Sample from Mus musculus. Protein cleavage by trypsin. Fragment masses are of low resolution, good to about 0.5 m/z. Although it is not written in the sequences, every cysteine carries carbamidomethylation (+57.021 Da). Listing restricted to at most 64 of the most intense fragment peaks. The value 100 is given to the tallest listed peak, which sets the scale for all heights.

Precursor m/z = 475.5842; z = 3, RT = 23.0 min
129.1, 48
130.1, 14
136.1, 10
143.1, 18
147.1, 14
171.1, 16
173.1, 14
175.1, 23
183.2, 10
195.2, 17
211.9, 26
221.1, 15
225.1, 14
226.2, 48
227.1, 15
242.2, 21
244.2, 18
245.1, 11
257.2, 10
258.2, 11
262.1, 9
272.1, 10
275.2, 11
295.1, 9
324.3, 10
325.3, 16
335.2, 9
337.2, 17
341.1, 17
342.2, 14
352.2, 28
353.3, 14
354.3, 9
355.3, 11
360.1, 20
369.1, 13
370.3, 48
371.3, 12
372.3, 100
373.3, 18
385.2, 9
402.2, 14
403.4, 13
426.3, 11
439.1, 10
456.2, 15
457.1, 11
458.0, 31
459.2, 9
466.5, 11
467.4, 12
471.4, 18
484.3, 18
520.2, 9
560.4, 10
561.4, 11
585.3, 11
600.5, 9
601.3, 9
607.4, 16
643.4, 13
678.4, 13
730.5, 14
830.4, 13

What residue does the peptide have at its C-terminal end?
K, lysine.

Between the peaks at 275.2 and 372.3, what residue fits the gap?
The spacing of 97.1 matches proline (P), whose residue mass is 97.1.

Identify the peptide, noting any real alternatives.
1. KLQPQDDEVPQK [very strong]

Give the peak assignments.
m/z 129.1: y1-H2O
m/z 147.1: y1
m/z 242.2: b2
m/z 257.2: y2-H2O
m/z 275.2: y2
m/z 370.3: b3
m/z 371.3: b3 13C
m/z 372.3: y3
m/z 373.3: y3 13C
m/z 467.4: b4
m/z 471.4: y4
m/z 600.5: y5
m/z 830.4: y7

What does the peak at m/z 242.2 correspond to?
m/z 242.2 corresponds to b2, i.e. the first 2 residues (KL), charge 1+.

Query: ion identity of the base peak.
Ion: y3. m/z: 372.3. Corresponds to the last 3 residues (PQK), charge 1+.

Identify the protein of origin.
mRNA cap guanine-N(7) methyltransferase (Rnmt, Q9D0L8), residues 115 to 126.